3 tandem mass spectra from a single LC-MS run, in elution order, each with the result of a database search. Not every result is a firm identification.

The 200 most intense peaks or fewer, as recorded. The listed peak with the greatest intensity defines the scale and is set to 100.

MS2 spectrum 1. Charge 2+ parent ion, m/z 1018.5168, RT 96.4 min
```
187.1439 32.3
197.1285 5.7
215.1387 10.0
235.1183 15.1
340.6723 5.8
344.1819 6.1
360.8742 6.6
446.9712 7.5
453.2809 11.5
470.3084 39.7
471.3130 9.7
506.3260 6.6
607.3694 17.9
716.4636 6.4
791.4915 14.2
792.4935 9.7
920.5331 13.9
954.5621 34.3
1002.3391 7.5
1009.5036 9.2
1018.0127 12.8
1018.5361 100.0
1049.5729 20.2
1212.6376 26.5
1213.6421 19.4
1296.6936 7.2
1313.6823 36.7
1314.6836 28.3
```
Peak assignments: y4 = 470.3084; y5 = 607.3694; y7 = 791.4915; y8 = 920.5331; y9 = 1049.5729; y10 = 1212.6376; y11 = 1313.6823; b2 = 215.1387; b3 = 344.1819; y4-NH3 = 453.2809; b2-H2O = 197.1285; a2 = 187.1439; prec-NH3^2+ = 1009.5036; prec^2+ = 1018.0127; PH internal = 235.1183; y4 13C = 471.3130; y7 13C = 792.4935; y10 13C = 1213.6421; y11 13C = 1314.6836
What it could be:
- TIESGPHTYEEALHPVVR with an M+1 precursor | 99%
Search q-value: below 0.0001; From protein: Sulfite reductase, dissimilatory-type, beta subunit (dsrB-1, Q8KE39); Order not fixed by the main ion series: T1-I2, S4-H7, A12-L13, P15-R18

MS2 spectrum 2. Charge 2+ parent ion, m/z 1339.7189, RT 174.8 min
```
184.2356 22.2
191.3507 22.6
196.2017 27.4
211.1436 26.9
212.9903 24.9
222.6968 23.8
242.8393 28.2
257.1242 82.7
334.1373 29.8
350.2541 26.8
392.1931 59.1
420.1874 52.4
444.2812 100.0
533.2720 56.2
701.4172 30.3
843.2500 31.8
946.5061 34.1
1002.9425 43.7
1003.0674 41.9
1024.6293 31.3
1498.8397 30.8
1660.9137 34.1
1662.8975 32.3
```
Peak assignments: y4 = 444.2812; y6 = 701.4172; b3 = 257.1242; b4 = 420.1874; b5 = 533.2720; a4 = 392.1931; PL internal = 211.1436
What it could be:
- AANYLSVGQIYLMDNPLLKEPLSK with an M+1 precursor | 90%
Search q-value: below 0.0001; From protein: Probable phosphoketolase (CT1524, Q8KCA0); Order not fixed by the main ion series: A1-N3, S6-L18, K19-E20, P21-K24

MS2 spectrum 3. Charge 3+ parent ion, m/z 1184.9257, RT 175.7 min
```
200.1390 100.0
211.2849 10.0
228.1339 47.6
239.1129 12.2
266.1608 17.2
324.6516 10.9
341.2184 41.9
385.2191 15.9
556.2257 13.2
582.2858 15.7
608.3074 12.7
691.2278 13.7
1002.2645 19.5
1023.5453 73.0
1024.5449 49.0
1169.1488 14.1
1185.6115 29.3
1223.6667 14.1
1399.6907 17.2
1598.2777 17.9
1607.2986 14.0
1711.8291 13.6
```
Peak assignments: y3 = 385.2191; y9 = 1023.5453; y11 = 1223.6667; b2 = 228.1339; b3 = 341.2184; y2-H2O = 266.1608; a2 = 200.1390; TH internal = 239.1129; y9 13C = 1024.5449
What it could be:
- NLLSNTIEITSQNHGFAVEMESLPGELELTHK with an M+1 precursor | 35%
- NLLSN[Deamidated]TIEITSQNHGFAVEMESLPGELELTHK | 10%
- NLLSNTIEITSQN[Deamidated]HGFAVEMESLPGELELTHK | 10%

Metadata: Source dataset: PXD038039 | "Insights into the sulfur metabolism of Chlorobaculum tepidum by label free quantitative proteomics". Sample species: Chlorobaculum tepidum TLS. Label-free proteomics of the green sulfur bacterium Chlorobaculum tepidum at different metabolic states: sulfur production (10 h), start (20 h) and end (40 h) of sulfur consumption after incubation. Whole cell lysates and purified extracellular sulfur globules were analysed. Conditions of this sample: material: whole cell lysate; time: 40 hours post incubation. The digestion used trypsin. Ion dissociation was performed by HCD.